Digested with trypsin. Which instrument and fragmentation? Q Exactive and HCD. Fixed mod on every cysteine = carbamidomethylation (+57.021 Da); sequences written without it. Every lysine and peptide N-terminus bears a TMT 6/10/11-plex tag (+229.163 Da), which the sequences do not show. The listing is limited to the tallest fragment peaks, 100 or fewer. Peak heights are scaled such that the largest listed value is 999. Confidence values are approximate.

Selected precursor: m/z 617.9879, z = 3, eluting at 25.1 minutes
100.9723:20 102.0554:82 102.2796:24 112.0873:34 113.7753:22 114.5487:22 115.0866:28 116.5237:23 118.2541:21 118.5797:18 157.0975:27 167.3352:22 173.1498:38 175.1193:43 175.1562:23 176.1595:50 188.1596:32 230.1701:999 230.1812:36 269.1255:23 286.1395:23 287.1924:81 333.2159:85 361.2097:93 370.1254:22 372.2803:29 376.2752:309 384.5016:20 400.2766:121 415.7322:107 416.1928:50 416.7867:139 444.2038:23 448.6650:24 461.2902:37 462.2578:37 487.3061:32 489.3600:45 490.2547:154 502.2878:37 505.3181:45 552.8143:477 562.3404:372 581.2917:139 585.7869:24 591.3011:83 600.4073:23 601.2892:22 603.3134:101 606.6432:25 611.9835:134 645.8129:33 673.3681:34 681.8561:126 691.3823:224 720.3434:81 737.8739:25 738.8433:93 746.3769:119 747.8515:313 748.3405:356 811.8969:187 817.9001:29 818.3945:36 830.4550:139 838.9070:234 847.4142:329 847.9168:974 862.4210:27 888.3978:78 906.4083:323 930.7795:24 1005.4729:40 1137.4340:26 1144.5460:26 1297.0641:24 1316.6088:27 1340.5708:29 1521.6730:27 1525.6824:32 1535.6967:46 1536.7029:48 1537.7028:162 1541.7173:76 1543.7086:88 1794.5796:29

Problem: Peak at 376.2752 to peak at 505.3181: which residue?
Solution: Gap of 129.0429 observed, consistent with residue mass 129.0426 for glutamate (E).

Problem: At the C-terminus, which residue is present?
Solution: The residue is lysine (K).

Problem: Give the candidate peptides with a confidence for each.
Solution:
1. MEEETGVREGEK [99%]

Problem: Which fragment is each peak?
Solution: whole tag (230.1701), y8++ (552.8143), y3+ (562.3404), b4+ (748.3405), b6+ (906.4083), y1+ (376.2752), y4+ (691.3823), b2+ (490.2547), b8++ (581.2917), y5-NH3+ (830.4550), precursor-H2O+++ (611.9835), y10++ (681.8561), y11++ (746.3769), y5-NH3++ (415.7322), b11++ (738.8433), b1+ (361.2097), a1+ (333.2159), a3+ (591.3011), E immonium (102.0554), a4+ (720.3434), b6-H2O+ (888.3978), y2+ (505.3181), b7+ (1005.4729), y7++ (502.2878), a2+ (462.2578), R-NH3 immonium (112.0873), y4-H2O+ (673.3681), b9++ (645.8129), y2-H2O+ (487.3061), internal GV (157.0975), b8-NH3+ (1144.5460), b3-H2O+ (601.2892)